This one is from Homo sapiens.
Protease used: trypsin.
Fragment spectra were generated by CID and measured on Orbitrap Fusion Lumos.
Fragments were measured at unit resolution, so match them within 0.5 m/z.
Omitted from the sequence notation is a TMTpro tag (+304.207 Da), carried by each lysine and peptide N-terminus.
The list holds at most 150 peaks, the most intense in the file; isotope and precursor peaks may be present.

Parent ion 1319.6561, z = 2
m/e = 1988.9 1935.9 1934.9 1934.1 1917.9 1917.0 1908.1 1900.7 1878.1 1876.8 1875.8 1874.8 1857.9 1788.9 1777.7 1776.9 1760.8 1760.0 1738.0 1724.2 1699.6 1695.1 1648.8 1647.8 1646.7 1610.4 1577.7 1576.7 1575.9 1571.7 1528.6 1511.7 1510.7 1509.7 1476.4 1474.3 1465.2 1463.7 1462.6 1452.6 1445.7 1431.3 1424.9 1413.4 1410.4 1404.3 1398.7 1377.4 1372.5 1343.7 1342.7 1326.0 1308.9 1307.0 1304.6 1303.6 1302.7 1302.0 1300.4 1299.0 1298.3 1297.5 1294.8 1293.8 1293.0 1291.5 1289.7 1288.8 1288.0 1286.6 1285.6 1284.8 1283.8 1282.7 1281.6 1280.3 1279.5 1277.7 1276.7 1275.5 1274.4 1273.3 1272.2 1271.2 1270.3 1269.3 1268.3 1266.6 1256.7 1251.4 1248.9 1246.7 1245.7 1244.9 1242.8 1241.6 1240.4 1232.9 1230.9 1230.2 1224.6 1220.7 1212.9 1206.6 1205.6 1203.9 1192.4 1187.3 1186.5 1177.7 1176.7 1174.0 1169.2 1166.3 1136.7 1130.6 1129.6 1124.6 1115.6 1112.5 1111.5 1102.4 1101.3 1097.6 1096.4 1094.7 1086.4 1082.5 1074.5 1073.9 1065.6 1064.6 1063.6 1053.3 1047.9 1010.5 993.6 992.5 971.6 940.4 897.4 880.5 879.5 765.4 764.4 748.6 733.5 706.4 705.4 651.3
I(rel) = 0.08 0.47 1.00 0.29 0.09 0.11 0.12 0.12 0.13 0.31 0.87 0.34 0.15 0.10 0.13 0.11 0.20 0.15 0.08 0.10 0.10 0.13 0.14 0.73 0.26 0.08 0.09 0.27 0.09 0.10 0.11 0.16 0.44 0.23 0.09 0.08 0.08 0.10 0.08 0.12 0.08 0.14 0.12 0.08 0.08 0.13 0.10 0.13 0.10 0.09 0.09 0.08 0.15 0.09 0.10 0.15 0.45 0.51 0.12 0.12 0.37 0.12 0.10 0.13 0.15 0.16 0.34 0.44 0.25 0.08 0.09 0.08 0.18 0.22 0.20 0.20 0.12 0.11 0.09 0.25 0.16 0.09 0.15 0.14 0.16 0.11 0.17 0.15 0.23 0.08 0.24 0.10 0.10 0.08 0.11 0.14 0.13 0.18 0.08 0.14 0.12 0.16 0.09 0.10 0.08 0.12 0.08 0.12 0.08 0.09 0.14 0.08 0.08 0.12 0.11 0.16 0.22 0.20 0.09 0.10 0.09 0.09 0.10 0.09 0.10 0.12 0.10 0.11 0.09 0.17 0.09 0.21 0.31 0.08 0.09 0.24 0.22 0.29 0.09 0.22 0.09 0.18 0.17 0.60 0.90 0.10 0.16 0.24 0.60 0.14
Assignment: STPDGTEHGEFLALDLGGTNFR
Match confidence: near certain, 99%
Could also be: -
PTMs: only the fixed ones
Error: -0.7 ppm
Cleavages seen: 8 of 21
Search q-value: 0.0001
Protein match: Hexokinase-2 (HK2, P52789)
Position in protein: 70-91
Organism: Homo sapiens
Precursor neutral mass: 2637.298 Da
Residues the ladder does not order: S1-D4, G5-H8, E10-F11, A13-L14, G17-R22
Peak identities: y7 = 764.4; b4 = 705.4; b15 = 1874.8; y10 = 1063.6; b7 or y9 = 992.5; y18 = 1934.1; y15 or b13 = 1646.7; b4 isotope = 706.4; y14 = 1509.7; b8 = 1129.6; y10 isotope = 1064.6; y8 = 879.5; b8 isotope = 1130.6; y11 = 1176.7; y6 = 651.3; y11 isotope = 1177.7; b12 = 1575.9; b8-H2O = 1111.5; b11 = 1462.6; b9 = 1186.5